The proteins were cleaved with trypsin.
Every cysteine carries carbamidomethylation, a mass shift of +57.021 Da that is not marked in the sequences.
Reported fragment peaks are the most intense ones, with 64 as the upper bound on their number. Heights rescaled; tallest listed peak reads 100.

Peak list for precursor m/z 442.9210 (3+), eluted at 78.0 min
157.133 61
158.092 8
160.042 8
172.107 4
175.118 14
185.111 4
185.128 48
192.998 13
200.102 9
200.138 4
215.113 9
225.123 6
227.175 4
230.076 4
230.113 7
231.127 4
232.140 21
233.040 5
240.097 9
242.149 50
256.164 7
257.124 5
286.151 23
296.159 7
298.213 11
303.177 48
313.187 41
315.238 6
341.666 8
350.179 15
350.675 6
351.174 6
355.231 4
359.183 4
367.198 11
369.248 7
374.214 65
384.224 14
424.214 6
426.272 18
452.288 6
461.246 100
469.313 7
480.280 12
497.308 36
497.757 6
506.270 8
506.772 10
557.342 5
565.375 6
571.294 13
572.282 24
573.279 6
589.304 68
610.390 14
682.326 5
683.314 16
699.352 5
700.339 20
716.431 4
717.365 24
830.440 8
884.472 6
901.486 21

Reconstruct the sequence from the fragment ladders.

Precursor m/z 442.9210 at 3+ works out to 1325.741 Da neutral mass.

The y ladder begins at 19.018 (water plus a proton) and is read from the C-terminus:
y1 175.118: +156.100 = R
y2 232.140: +57.022 = G
y3 303.177: +71.037 = A
y4 374.214: +71.037 = A
y5 461.246: +87.032 = S
y6 589.304: +128.058 = Q
y7 717.365: +128.061 = Q
y8 830.440: +113.075 = L/I
y9 901.486: +71.046 = A
From the final y ion to the full peptide (MH+): 425.26 = a stretch that the mass alone does not identify

Series: b; read from: N-terminus; start: a proton (1.007):
b2 185.128: +184.121 = possibly A + L/I (order not shown)
b3 298.213: +113.085 = L/I
b4 426.272: +128.059 = Q
b5 497.308: +71.036 = A
b6 610.390: +113.082 = L/I

So far the sequence reads [gap 184.121]LQALQQSAAGR, with masses in place of the unread parts. L stands for leucine or isoleucine, which have the same mass.

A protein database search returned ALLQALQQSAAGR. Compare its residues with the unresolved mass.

The gap of 184.121 is AL, calculated 184.121.
The whole peptide comes to 1325.742 Da, against 1325.741 measured.

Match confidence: very high
Explained peaks:
a2	157.133
y1-NH3	158.092
internal QA-CO	172.107
y1	175.118
b2	185.128
internal QA	200.102
y2-NH3	215.113
internal LL	227.175
internal SAA	230.113
y5++	231.127
y2	232.140
internal LQ	242.149
internal QQ	257.124
y3-NH3	286.151
b3	298.213
y3	303.177
internal LQA	313.187
y7-H2O++	350.179
y7-NH3++	350.675
internal LLQ	355.231
y7++	359.183
y4	374.214
b4	426.272
y5	461.246
a5	469.313
b5-NH3	480.280
b5	497.308
y10-H2O++	506.270
y10-H2O++ M+1	506.772
y6-H2O	571.294
y6-NH3	572.282
y6	589.304
b6	610.390
y7-H2O	699.352
y7-NH3	700.339
y7	717.365
y8	830.440
y9	901.486